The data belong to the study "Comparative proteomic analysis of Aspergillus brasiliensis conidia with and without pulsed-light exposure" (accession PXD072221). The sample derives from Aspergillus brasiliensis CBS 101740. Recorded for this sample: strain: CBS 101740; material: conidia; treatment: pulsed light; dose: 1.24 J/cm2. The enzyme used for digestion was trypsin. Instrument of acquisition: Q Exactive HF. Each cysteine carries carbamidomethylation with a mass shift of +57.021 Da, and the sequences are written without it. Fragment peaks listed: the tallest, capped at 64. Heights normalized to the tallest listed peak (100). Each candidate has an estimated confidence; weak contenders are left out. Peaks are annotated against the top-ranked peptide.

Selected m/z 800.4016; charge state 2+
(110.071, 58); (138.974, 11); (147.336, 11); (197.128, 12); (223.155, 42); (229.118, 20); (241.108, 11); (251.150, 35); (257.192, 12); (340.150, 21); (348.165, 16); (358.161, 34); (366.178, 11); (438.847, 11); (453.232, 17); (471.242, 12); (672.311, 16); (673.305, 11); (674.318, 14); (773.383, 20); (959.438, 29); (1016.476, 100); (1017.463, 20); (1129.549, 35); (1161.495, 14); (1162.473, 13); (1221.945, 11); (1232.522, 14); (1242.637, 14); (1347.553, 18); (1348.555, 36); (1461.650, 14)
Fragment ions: y6 = 674.318 | y7 +V = 773.383 | y9 +GE = 959.438 | y10 +G = 1016.476 | y11 +L = 1129.549 | y12 +L = 1242.637 | b2 +EV = 229.118 | b3 +E = 358.161 | b4 +L = 471.242 | b3-H2O = 340.150 | b4-H2O = 453.232 | imm. H = 110.071
Proposed peptide: EVELLGGEVSSTHSR
Estimated probability: 0.99
Alternatives: none close
Formula: C66H110N20O26
Intensity explained: 52%
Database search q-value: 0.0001
From protein: Cytochrome b-c1 complex subunit 2, mitochondrial (ASPBRDRAFT_56991, A0A1L9UC73)
Taxon: Aspergillus brasiliensis
Measured neutral mass: 1598.789 Da